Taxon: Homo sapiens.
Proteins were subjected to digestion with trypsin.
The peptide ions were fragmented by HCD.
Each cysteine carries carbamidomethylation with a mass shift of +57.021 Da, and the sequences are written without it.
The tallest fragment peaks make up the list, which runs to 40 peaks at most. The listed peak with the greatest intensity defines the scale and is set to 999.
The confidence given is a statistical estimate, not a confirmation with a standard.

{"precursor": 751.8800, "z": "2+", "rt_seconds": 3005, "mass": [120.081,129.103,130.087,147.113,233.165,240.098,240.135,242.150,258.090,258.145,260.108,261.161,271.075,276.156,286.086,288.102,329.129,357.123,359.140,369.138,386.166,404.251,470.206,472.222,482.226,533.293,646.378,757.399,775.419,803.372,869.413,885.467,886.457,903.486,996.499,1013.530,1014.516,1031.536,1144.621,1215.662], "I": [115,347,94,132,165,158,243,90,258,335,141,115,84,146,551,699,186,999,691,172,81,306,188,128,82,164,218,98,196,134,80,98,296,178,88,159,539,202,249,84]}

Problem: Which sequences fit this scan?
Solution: [+42.0106]-NMAIQQELEKEK [confident, 99%]

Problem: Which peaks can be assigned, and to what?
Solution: [(129.103, "y1-H2O"), (130.087, "y1-NH3"), (147.113, "y1"), (242.150, "internal-IQ"), (258.145, "y2-H2O"), (260.108, "a2"), (271.075, "b2-NH3"), (276.156, "y2"), (288.102, "b2"), (359.140, "b3"), (386.166, "internal-QQE"), (404.251, "y3"), (472.222, "b4"), (533.293, "y4"), (646.378, "y5"), (775.419, "y6"), (885.467, "y7-H2O"), (886.457, "y7-NH3"), (903.486, "y7"), (1013.530, "y8-H2O"), (1014.516, "y8-NH3"), (1031.536, "y8"), (1144.621, "y9"), (1215.662, "y10")]

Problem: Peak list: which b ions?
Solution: b2, b3 and b4.

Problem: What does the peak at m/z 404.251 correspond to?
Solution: m/z 404.251 corresponds to y3, i.e. the last 3 residues (KEK), charge 1+.